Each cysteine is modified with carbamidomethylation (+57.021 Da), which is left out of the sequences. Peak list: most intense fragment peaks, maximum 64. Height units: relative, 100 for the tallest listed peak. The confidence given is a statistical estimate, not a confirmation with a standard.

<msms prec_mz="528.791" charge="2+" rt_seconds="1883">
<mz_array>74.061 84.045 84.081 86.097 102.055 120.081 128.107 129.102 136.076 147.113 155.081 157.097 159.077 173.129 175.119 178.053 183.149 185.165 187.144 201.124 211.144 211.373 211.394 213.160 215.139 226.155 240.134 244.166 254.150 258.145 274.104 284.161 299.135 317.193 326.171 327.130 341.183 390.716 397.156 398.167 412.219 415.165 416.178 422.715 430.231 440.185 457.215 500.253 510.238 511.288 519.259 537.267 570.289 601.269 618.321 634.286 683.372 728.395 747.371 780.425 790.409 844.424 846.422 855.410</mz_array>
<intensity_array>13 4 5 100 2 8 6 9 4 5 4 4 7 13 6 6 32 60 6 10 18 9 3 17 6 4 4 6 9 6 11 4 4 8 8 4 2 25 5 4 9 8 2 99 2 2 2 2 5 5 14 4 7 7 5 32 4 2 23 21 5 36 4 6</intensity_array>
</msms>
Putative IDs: {"VIPLDQM[+15.9949]PK": 0.99}
Chemical formula: C47H81N11O14S; Bonds covered: 6 of 8; Protein: Aconitate hydratase B (acnB, P74582); Protein positions: 848-856; Neutral mass: 1055.567 Da; Order not shown by the fragments: V1-I2, Q6-M7
Matched peaks:
| m/z | ion |
|---|---|
| 84.045 | imm. Q-NH3 |
| 84.081 | imm. K-NH3 |
| 86.097 | imm. L/I |
| 129.102 | y1-H2O |
| 147.113 | y1 |
| 183.149 | internal IP-CO |
| 185.165 | a2 |
| 211.144 | internal IP |
| 213.160 | b2 |
| 226.155 | y2-H2O |
| 244.166 | y2 |
| 326.171 | internal PLD |
| 390.716 | y7-CH4SO(2+) |
| 422.715 | y7(2+) |
| 519.259 | y4 |
| 570.289 | y5-CH4SO |
| 601.269 | internal PLDQM[+15.9949] |
| 634.286 | y5 |
| 683.372 | y6-CH4SO |
| 747.371 | y6 |
| 780.425 | y7-CH4SO |
| 844.424 | y7 |

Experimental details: Sample species: Synechocystis sp. PCC 6803 substr. GT-I. The sample: strain: PCC 6803 substrain GT-I; material: cells; medium: BG-11; setting: turbidostat photobioreactor, artificial day-night light regime, 7% CO2. The protease used was trypsin. MS2 spectra: HCD, acquired on Q Exactive HF.